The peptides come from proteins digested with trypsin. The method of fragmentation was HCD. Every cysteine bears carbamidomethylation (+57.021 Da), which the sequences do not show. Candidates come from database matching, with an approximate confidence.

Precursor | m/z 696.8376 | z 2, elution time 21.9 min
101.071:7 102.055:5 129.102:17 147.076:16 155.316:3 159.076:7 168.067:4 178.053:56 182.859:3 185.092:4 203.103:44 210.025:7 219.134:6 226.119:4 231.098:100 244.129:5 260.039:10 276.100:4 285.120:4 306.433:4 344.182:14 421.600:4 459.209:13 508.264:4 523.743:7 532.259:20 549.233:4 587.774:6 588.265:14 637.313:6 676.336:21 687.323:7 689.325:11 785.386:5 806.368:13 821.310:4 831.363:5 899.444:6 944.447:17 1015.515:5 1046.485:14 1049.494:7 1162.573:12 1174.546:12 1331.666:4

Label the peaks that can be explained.
y2+ +VT (219.134), y7+ (806.368), y9+ +DK (1049.494), y10+ +I (1162.573), b2+ +TE (231.098), b3+ +I (344.182), b4+ +D (459.209), b8+ (899.444), b9+ +M(ox) (1046.485), b9++ (523.743), b10+ +Q (1174.546), b10++ (587.774), b11++ +V (637.313), y1-H2O+ (102.055), a2+ (203.103), int. PS (185.092), int. DK (244.129), int. QM(ox) (276.100), imm(Q) (101.071)

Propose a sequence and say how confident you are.
TEIDKPSQM(ox)QVT, almost certain

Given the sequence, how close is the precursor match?
We calculate m/z 696.8374, so the error is +0.3 ppm.